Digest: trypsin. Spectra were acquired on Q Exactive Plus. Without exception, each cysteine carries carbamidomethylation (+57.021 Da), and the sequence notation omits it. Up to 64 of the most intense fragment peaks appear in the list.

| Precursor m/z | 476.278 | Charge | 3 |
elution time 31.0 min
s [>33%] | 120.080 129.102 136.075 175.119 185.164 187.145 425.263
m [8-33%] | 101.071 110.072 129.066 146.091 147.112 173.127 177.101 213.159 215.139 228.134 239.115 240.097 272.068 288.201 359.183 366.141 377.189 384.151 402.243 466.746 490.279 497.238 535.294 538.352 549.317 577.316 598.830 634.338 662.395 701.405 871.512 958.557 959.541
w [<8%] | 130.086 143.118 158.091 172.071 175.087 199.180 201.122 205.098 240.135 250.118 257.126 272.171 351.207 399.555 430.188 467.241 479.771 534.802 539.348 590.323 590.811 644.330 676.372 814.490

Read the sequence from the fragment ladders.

Precursor record: m/z 476.278 | charge 3+ | neutral mass 1425.812 Da.

Series: y; read from: C-terminus; start: water plus a proton (19.018):
y1 175.119: +156.101 = R
y2 288.201: +113.082 = L/I
y3 425.263: +137.062 = H
y4 538.352: +113.089 = L/I
y5 701.405: +163.053 = Y
y6 814.490: +113.085 = L/I
y7 871.512: +57.022 = G
y8 958.557: +87.045 = S
Taking the last y ion from MH+ leaves 468.26 = residues not identified by this step

These singly charged ions give only part of the sequence: [gap 468.26]SGLYLHLR. L = Leu or Ile.

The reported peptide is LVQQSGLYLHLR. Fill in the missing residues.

- LVQQ: calculated 468.270, observed 468.26
Whole peptide: calculated 1425.809 Da, measured 1425.812.

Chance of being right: 99%
Peak labels: 101.071: immonium Q, 110.072: immonium H, 136.075: immonium Y, 158.091: y1-17, 175.119: y1, 185.164: a2, 213.159: b2, 228.134: VQ internal, 257.126: QQ internal, 288.201: y2, 351.207: y5^2, 425.263: y3, 479.771: y8^2, 534.802: y9-18^2, 535.294: y9-17^2, 538.352: y4, 598.830: y10-18^2, 701.405: y5, 814.490: y6, 871.512: y7, 958.557: y8